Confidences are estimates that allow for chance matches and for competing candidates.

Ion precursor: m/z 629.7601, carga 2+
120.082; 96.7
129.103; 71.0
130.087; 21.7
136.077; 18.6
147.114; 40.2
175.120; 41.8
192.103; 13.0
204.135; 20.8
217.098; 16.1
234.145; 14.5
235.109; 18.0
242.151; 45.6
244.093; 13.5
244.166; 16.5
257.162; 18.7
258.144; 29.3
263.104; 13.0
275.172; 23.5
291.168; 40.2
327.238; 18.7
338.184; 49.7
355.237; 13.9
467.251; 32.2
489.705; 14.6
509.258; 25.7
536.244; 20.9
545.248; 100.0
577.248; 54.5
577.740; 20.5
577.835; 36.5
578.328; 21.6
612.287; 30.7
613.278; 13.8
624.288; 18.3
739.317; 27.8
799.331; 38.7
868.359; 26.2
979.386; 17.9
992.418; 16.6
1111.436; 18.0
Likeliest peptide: FDQEDDSSTSK - 99%
Elemental formula: C50H75N13O25 | Theoretical neutral mass: 1257.4997 Da | Error: +4.7 ppm | Matched intensity: 36% | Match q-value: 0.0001 | Order not shown by the fragments: S7-T9
What each peak is: 120.082 (immonium F), 129.103 (y1-H2O), 147.114 (y1), 739.317 (y7), 868.359 (y8), 509.258 (y5), 130.087 (y1-NH3), 624.288 (y6), 235.109 (a2), 1111.436 (y10), 979.386 (y9-NH3), 489.705 (y9-H2O 2+), 234.145 (y2), 263.104 (b2)

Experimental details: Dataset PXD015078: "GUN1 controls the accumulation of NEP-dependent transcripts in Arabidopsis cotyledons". The sample is from Arabidopsis thaliana. Soluble protein extracts from 6-day-old seedlings grown on plates with or without the plastid translation inhibitor lincomycin were analysed by DDA proteomics to find chloroplast transit peptide fragments. Wild type and gun1 mutants were compared; the runs here are wild type (Col-0) only. Soluble proteins from ground 6 DAS seedlings in HEPES buffer, short SDS-PAGE, in-gel trypsin digestion; nanoLC on a 40 cm C18 column, 60 min gradient, Q Exactive HF DDA (top 30). The sample: strain: Col-0; genotype: wild type; material: seedlings (cotyledons); treatment: none (no lincomycin); time: 6 days after sowing; extract: soluble protein fraction. Enzymatic digestion was performed using trypsin.